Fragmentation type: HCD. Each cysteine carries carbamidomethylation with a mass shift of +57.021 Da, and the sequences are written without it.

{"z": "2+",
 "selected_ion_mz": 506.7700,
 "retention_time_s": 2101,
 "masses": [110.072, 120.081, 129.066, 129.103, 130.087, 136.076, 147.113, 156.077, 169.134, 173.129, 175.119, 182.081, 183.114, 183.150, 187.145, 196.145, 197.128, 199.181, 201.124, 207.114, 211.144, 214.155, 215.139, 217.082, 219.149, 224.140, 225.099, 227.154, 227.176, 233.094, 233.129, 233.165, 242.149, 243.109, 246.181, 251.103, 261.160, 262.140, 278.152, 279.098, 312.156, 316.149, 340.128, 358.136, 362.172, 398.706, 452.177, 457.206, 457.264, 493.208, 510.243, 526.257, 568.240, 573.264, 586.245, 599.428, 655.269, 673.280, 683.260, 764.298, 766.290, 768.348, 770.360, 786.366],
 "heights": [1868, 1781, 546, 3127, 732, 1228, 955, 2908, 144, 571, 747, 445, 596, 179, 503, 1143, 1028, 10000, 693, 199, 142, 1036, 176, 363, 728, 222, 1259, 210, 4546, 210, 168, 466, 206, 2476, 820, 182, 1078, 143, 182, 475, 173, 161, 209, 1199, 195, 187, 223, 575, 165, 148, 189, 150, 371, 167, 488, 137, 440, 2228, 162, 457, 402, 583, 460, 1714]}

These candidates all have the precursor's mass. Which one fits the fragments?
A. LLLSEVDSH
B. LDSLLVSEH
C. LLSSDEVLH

A, sequence LLLSEVDSH. Compare the matched b and y ions: 8 for A, 2 for B and 3 for C.

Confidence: high
Fragment ions: imm H (110.072); y1 (156.077); internal-LS-CO (173.129); internal-LS-H2O (183.114); a2 (199.181); internal-LS (201.124); internal-SE (217.082); y2-H2O (225.099); b2 (227.176); y2 (243.109); internal-SEV (316.149); y3-H2O (340.128); y3 (358.136); y4 (457.206); y5-H2O (568.240); y5 (586.245); y6-H2O (655.269); y6 (673.280); y7-H2O (768.348); y7 (786.366)